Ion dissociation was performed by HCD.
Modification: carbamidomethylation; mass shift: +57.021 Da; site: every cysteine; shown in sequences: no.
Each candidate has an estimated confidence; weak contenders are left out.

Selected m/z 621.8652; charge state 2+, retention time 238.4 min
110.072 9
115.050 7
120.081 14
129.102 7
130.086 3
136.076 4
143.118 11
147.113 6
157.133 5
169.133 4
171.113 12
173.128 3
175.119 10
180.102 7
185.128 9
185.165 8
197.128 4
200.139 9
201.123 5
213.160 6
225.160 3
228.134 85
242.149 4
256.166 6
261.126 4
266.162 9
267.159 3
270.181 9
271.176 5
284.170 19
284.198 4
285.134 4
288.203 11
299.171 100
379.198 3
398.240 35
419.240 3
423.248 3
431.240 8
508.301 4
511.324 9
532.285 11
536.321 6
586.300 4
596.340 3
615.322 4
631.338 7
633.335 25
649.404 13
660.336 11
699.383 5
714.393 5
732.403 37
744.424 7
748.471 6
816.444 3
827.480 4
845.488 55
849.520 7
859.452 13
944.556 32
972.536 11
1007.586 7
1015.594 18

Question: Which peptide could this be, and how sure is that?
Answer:
- [+43.0058]-ALAVLVTTFHK, 99%

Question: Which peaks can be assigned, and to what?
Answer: 147.113 (y1+) | 284.170 (y2+) | 431.240 (y3+) | 532.285 (y4+) | 633.335 (y5+) | 732.403 (y6+) | 845.488 (y7+) | 423.248 (y7++) | 944.556 (y8+) | 1015.594 (y9+) | 508.301 (y9++) | 115.050 (b1+) | 228.134 (b2+) | 299.171 (b3+) | 398.240 (b4+) | 511.324 (b5+) | 129.102 (y1-H2O+) | 130.086 (y1-NH3+) | 266.162 (y2-H2O+) | 615.322 (y5-H2O+) | 714.393 (y6-H2O+) | 827.480 (y7-H2O+) | 200.139 (a2+) | 271.176 (a3+) | 143.118 (internal AV-CO) | 157.133 (internal LA-CO) | 171.113 (internal AV) | 173.128 (internal VT-CO) | 185.128 (internal LA) | 185.165 (internal VL-CO) | 201.123 (internal VT) | 213.160 (internal VL) | 284.198 (internal LAV) | 285.134 (internal FH) | 110.072 (immonium H) | 120.081 (immonium F)
Probably mixed in: LM[+15.9949]VTGAAPVSATVLTFLR/3 at m/z 621.69, with 175.119 (y1+) | 261.126 (b2+) | 288.203 (y2+) | 536.321 (y4+) | 649.404 (y5+) | 660.336 (b7+) | 748.471 (y6+) | 849.520 (y7+) | 1007.586 (y9+)